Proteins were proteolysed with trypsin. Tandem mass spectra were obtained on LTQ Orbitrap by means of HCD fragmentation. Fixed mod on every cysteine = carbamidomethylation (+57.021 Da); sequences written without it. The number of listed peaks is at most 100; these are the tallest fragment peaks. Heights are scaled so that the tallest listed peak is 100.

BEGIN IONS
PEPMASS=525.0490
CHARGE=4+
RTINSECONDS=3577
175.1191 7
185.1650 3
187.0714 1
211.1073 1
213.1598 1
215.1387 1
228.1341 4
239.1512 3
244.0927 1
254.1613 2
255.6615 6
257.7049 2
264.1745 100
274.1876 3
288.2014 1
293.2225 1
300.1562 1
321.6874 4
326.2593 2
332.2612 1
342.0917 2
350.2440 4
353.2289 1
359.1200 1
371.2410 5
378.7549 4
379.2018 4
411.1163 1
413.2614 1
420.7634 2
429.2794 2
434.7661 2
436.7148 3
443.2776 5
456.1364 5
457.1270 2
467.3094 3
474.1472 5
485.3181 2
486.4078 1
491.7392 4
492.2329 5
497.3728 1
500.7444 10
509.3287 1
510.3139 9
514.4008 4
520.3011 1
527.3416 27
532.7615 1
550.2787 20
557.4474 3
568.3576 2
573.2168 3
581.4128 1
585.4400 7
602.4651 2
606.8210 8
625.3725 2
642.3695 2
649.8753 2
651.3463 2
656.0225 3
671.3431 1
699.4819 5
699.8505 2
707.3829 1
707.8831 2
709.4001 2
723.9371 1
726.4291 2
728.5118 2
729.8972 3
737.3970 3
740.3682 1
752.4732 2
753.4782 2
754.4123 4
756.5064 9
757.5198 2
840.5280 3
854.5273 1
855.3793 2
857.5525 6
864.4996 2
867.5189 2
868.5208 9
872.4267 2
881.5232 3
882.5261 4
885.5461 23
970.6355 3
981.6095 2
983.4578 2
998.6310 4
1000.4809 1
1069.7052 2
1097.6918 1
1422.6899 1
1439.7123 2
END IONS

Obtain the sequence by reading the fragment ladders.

The neutral mass of the precursor (m/z 525.0490, 4+) is 2096.167 Da.

y series (read from the C-terminus; start 19.018, water plus a proton):
y1 175.1191: +156.1013 = R
y2 274.1876: +99.0685 = V
y4 527.3416: +253.1540 = a gap consistent with P + R
y5 642.3695: +115.0279 = D
y7 872.4267: +230.0572 = a mass that would fit D + D
y8 1000.4809: +128.0542 = Q
From the last y ion to the whole peptide (MH+): 1096.69 = residues not identified by this step

The b ladder begins at 1.007 (a proton) and is read from the N-terminus:
b(n) 514.4008: +513.3935 = residues not identified by this step
b(n) 585.4400: +71.0392 = A
b(n) 699.4819: +114.0419 = N
b(n) 756.5064: +57.0245 = G
b(n) 885.5461: +129.0397 = E
b(n) 998.6310: +113.0849 = L/I
b(n) 1097.6918: +99.0608 = V

Result: [513.3935 Da]ANGELVQ[230.0572 Da]D[253.1540 Da]VR, incomplete where a mass is shown. L stands for leucine or isoleucine, which have the same mass.

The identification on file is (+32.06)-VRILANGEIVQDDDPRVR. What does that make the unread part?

513.3935 = (+32.06)-VRIL (calculated 513.394)
230.0572 = DD (calculated 230.054)
253.1540 = PR (calculated 253.154)
Peptide mass: 2096.164 Da (calculated).

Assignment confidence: 90%
Assigned peaks:
* 175.1191 = y1+
* 274.1876 = y2+
* 527.3416 = y4+
* 264.1745 = y4++
* 642.3695 = y5+
* 321.6874 = y5++
* 379.2018 = y6++
* 872.4267 = y7+
* 436.7148 = y7++
* 1000.4809 = y8+
* 500.7444 = y8++
* 550.2787 = y9++
* 606.8210 = y10++
* 671.3431 = y11++
* 699.8505 = y12++
* 656.0225 = y17+++
* 514.4008 = b4+
* 257.7049 = b4++
* 585.4400 = b5+
* 293.2225 = b5++
* 699.4819 = b6+
* 350.2440 = b6++
* 756.5064 = b7+
* 378.7549 = b7++
* 885.5461 = b8+
* 443.2776 = b8++
* 998.6310 = b9+
* 1097.6918 = b10+
* 413.2614 = y3-NH3+
* 509.3287 = y4-H2O+
* 510.3139 = y4-NH3+
* 255.6615 = y4-NH3++
* 740.3682 = y6-NH3+
* 983.4578 = y8-NH3+
* 491.7392 = y8-H2O++
* 492.2329 = y8-NH3++
* 497.3728 = b4-NH3+
* 868.5208 = b8-NH3+
* 434.7661 = b8-NH3++
* 981.6095 = b9-NH3+
* 486.4078 = a4+
* 557.4474 = a5+
* 728.5118 = a7+
* 857.5525 = a8+
* 970.6355 = a9+
* 1069.7052 = a10+
* 185.1650 = internal IV-CO
* 187.0714 = internal GE
* 213.1598 = internal IV
* 228.1341 = internal VQ
* 244.0927 = internal QD
* 254.1613 = internal PR
* 300.1562 = internal GEI
* 353.2289 = internal PRV
* 359.1200 = internal QDD
* 474.1472 = internal QDDD